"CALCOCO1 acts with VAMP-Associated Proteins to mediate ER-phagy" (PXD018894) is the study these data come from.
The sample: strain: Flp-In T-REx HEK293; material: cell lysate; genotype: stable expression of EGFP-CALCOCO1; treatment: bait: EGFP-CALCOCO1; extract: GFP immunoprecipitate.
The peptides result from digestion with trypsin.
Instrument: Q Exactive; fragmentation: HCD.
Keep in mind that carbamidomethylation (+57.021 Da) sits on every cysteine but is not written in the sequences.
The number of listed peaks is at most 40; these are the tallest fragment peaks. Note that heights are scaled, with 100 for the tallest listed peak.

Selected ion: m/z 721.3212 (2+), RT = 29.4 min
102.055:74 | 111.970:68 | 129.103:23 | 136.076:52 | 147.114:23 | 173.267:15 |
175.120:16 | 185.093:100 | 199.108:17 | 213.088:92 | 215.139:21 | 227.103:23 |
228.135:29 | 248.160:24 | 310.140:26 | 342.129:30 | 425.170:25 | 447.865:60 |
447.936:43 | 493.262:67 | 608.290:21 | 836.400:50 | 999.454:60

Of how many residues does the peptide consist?
Peptide length = 13 residues.

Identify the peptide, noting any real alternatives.
DPETYEVDSGTTK
Assignment confidence: almost certain

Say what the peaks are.
102.055 imm E, 129.103 y1-18, 136.076 imm Y, 147.114 y1, 185.093 a2, 199.108 internal PE-28, 213.088 b2, 227.103 internal PE, 248.160 y2, 342.129 b3, 425.170 b4-18, 493.262 y5, 608.290 y6, 836.400 y8, 999.454 y9

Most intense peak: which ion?
The signal at m/z 185.093 corresponds to a2, namely the first 2 residues (DP), charge 1+, minus CO.